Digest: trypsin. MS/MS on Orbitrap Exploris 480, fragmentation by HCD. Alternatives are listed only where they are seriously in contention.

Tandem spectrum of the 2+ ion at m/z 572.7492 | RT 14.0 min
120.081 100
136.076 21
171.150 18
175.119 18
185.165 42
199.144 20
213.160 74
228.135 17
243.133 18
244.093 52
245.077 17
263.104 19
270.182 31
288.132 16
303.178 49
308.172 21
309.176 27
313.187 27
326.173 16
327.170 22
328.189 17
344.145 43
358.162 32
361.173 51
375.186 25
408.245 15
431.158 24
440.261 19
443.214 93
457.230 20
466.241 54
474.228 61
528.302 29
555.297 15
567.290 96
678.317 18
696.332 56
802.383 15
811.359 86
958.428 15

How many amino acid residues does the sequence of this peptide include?
Residue count: 10.

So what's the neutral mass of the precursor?
From (m/z − 1.00728) × 2 we get 1143.484 Da.

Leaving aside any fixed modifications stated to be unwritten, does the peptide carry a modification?
No, none to report.

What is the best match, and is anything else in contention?
EGFDETYGAR
Posterior probability: 99%
Other candidates: none in contention

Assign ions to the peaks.
175.119 -> y1, 303.178 -> y3, 466.241 -> y4, 567.290 -> y5, 696.332 -> y6, 811.359 -> y7, 958.428 -> y8, 678.317 -> y6-H2O, 431.158 -> b4-H2O, 120.081 -> F immonium, 136.076 -> Y immonium

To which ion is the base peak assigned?
m/z 120.081 = F immonium; the immonium ion of phenylalanine.

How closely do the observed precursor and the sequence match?
Theoretical m/z 572.7489; mass error +0.5 ppm.